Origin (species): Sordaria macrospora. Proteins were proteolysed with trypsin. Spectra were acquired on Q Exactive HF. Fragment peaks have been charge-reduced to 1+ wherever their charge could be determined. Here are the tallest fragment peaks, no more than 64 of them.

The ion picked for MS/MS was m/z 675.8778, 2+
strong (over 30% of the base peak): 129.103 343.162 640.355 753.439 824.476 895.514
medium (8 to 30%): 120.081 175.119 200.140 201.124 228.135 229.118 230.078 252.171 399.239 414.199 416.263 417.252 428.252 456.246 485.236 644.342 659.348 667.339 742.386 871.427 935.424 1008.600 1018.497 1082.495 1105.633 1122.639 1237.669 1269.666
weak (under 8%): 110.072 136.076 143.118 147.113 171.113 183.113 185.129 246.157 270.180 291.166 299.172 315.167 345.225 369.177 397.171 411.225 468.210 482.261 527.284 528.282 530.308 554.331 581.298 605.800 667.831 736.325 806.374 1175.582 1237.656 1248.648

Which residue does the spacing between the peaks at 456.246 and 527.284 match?
A gap of 71.038 fits alanine (A), residue mass 71.037.

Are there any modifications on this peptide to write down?
No, none.

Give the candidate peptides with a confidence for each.
IDNLAALSHAVAR
Certainty: very high
Other contenders: none found

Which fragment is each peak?
175.119: y1, 246.157: y2, 345.225: y3, 416.263: y4, 640.355: y6, 753.439: y7, 824.476: y8, 895.514: y9, 1008.600: y10, 1122.639: y11, 1237.669: y12, 229.118: b2, 343.162: b3, 456.246: b4, 527.284: b5, 399.239: y4-NH3, 581.298: b6-NH3, 201.124: a2, 315.167: a3, 428.252: a4, 143.118: internal AV-CO, 171.113: internal AV, 185.129: internal LA, 200.140: internal NL-CO, 228.135: internal NL, 230.078: internal DN, 299.172: internal NLA, 414.199: internal DNLA, 110.072: imm(H)

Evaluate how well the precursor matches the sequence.
The error is -0.4 ppm, given a calculated m/z of 675.8781.

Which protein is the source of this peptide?
nitric oxide dioxygenase (SMACR_05696, A0A8S8ZP45), residues 69 to 81.

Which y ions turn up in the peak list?
y1, y2, y3, y4, y6, y7, y8, y9, y10, y11 and y12.

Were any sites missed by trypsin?
Count: 0.